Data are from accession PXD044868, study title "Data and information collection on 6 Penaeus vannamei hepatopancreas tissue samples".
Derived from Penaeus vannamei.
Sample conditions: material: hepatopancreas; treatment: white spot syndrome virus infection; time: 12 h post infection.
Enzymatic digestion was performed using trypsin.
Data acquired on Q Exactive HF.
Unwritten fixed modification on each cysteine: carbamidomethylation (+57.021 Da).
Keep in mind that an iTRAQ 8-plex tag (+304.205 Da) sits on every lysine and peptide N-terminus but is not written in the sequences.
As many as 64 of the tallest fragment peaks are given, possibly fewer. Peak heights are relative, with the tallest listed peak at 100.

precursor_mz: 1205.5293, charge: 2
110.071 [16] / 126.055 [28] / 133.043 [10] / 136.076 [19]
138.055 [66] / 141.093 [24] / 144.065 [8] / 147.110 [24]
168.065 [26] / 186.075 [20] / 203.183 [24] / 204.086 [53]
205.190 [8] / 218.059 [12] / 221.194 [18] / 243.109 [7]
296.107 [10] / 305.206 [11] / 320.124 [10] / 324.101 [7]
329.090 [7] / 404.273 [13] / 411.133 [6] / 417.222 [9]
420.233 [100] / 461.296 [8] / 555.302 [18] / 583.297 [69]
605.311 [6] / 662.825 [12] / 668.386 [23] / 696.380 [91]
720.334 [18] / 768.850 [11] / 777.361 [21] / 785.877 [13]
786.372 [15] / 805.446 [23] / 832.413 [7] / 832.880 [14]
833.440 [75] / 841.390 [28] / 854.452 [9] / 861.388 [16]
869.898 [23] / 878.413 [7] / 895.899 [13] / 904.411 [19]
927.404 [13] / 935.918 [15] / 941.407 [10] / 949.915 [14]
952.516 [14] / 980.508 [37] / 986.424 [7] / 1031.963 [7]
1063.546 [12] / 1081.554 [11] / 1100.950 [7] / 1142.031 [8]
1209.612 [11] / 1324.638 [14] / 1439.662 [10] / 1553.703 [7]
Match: DYIHFTQDDNQGCYSSVG
Probability correct: 99%
Chemical formula: C96[13C]7H148N27[15N]O37S | Cleavages seen: 13 of 17 | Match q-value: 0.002 | Protein: Metalloendopeptidase (C7M84_021846, A0A423S926) | Location: 113-130 | Measured neutral mass: 2409.044 Da | Termini: one end was not made by the enzyme
Assigned peaks: 420.233 = b1+; 583.297 = b2+; 696.380 = b3+; 833.440 = b4+; 980.508 = b5+; 1081.554 = b6+; 1209.612 = b7+; 1324.638 = b8+; 1439.662 = b9+; 720.334 = b9++; 1553.703 = b10+; 777.361 = b10++; 841.390 = b11++; 869.898 = b12++; 949.915 = b13++; 1063.546 = b6-H2O+; 768.850 = b10-NH3++; 832.880 = b11-NH3++; 861.388 = b12-NH3++; 941.407 = b13-NH3++; 555.302 = a2+; 668.386 = a3+; 805.446 = a4+; 952.516 = a5+; 218.059 = internal GC; 243.109 = internal NQ; 296.107 = internal CY-CO; 324.101 = internal CY; 411.133 = internal CYS; 110.071 = H immonium; 133.043 = C(cam) immonium; 136.076 = Y immonium